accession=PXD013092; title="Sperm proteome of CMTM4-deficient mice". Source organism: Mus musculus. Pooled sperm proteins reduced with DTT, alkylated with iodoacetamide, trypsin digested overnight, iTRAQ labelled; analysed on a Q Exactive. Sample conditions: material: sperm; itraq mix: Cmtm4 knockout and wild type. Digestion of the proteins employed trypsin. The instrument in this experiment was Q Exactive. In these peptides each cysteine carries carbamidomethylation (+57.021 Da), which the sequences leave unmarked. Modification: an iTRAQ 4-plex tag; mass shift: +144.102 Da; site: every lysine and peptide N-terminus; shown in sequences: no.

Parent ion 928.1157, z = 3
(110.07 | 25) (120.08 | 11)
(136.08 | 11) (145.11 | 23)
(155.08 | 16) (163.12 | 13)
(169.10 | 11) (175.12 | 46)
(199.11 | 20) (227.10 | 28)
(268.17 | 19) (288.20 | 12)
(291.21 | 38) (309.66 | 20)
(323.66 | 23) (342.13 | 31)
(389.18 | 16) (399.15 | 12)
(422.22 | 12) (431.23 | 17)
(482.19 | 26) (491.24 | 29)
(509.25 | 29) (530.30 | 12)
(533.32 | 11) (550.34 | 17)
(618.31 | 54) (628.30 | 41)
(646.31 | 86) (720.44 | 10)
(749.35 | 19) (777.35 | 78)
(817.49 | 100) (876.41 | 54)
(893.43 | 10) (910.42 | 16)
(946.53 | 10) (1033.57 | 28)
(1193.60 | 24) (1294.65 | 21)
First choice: YNSHMVPEDGTLTCSEPGIYVLR
Certainty: very high
Alternatives: n/a
Chemical formula: C118[13C]3H188N31[15N]O39S2; Explained intensity: 86%; Bonds covered: 14 of 22; Neutral mass: 2781.325 Da
Identified fragments: 175.12 = y1; 288.20 = y2; 550.34 = y4; 720.44 = y6; 817.49 = y7; 946.53 = y8; 1033.57 = y9; 1193.60 = y10; 1294.65 = y11; 422.22 = b2; 509.25 = b3; 646.31 = b4; 323.66 = b4++; 777.35 = b5; 389.18 = b5++; 876.41 = b6; 491.24 = b3-H2O; 628.30 = b4-H2O; 618.31 = a4; 749.35 = a5; 155.08 = int. PG; 199.11 = int. PE-CO; 227.10 = int. PE; 268.17 = int. PGI; 342.13 = int. PED; 399.15 = int. PEDG; 431.23 = int. PGIY; 530.30 = int. PGIYV; 110.07 = immonium H; 136.08 = immonium Y; 145.11 = whole tag